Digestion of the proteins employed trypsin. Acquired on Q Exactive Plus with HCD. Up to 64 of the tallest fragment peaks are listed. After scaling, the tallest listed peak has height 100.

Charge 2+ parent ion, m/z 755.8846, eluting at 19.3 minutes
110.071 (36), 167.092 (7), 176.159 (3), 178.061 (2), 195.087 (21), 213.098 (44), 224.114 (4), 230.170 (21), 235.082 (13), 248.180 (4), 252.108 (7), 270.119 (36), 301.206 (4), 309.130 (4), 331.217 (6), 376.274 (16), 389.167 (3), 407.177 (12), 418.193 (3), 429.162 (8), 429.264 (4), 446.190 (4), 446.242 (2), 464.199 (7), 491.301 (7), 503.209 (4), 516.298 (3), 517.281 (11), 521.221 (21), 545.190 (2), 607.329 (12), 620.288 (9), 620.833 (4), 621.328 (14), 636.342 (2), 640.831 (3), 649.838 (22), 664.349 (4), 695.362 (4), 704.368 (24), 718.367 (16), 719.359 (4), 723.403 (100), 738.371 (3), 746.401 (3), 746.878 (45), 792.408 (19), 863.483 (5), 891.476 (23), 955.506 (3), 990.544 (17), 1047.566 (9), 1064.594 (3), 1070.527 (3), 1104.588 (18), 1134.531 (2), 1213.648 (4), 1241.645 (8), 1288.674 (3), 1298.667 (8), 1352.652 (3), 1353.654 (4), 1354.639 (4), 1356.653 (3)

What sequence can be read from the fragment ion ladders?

The 2+ precursor ion, m/z 755.8846, has neutral mass 1509.755 Da.

y series read C-terminus first; origin at water plus a proton (19.018):
y2 213.098: +194.080 = a gap consistent with G + H
y3 270.119: +57.021 = G
y4 407.177: +137.058 = H
y5 464.199: +57.022 = G
y6 521.221: +57.022 = G
y7 620.288: +99.067 = V
y8 719.359: +99.071 = V
From the final y ion to the whole peptide (MH+): 791.40 = an unresolved gap

The b ions, taken from the N-terminus, build up from a proton (1.007):
b1 331.217: +330.210 = T with the terminal +229.16
b(n) 517.281: +186.064 = a gap consistent with W, or A + D, or E + G
b(n) 664.349: +147.068 = F
b(n) 792.408: +128.059 = Q
b(n) 891.476: +99.068 = V
b(n) 990.544: +99.068 = V
b(n) 1047.566: +57.022 = G
b(n) 1104.588: +57.022 = G
b(n) 1241.645: +137.057 = H
b(n) 1298.667: +57.022 = G
What is left from the last b ion to MH+ less water: 194.08 = a gap consistent with G + H

So far the sequence reads (tmt)-T[gap 186.064]FQVVGGHG[gap 194.080], with masses in place of the unread parts.

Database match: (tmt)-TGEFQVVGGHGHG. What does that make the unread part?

186.064 = GE (calculated 186.064)
194.080 = HG (calculated 194.080)
Its calculated mass is 1509.753 Da, and the precursor gives 1509.755.

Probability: 99%
Peak labels: 110.071 [immonium H]; 195.087 [y(2)-H2O+]; 213.098 [y(2)+]; 230.170 [cleaved tag]; 252.108 [y(3)-H2O+]; 270.119 [y(3)+]; 309.130 [internal GGHG]; 331.217 [b(1)+]; 389.167 [y(4)-H2O+]; 407.177 [y(4)+]; 464.199 [y(5)+]; 517.281 [b(3)+]; 521.221 [y(6)+]; 620.288 [y(7)+]; 621.328 [b(10)++]; 640.831 [b(11)-H2O++]; 649.838 [b(11)++]; 664.349 [b(4)+]; 718.367 [b(12)++]; 719.359 [y(8)+]; 746.878 [p-H2O++]; 792.408 [b(5)+]; 863.483 [a(6)+]; 891.476 [b(6)+]; 990.544 [b(7)+]; 1047.566 [b(8)+]; 1104.588 [b(9)+]; 1213.648 [a(10)+]; 1241.645 [b(10)+]; 1298.667 [b(11)+]